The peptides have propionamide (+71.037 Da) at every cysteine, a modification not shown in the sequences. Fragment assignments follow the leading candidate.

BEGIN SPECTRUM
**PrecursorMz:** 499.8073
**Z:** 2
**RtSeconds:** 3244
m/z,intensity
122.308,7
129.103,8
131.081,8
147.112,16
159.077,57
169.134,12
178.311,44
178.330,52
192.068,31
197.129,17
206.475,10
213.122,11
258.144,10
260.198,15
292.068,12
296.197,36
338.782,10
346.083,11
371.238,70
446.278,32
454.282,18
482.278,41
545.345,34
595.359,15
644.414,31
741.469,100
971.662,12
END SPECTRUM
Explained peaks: 147.112 = y1+, 260.198 = y2+, 446.278 = y3+, 545.345 = y4+, 644.414 = y5+, 741.469 = y6+, 371.238 = y6++, 159.077 = b2+, 258.144 = b3+, 129.103 = y1-H2O+, 131.081 = a2+, 169.134 = internal-VP-CO, 197.129 = internal-VP, 296.197 = internal-VPV, 482.278 = internal-PVVW, 595.359 = internal-PVVWI
Sequences that fit:
  TGVPVVWIK, probability 99%
Molecular formula: C49H79N11O11; Monoisotopic mass: 997.5961 Da; Error: +4.0 ppm; Explained intensity: 70%; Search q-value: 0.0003; Order not fixed by the main ion series: T1-G2

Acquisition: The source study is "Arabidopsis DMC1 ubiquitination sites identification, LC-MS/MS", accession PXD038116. Experimental condition: organism: Arabidopsis thaliana; material: recombinant DMC1 protein purified from Escherichia coli; treatment: in vitro ubiquitination assay. Proteolysis was carried out with trypsin. The instrument used was Orbitrap Fusion Lumos.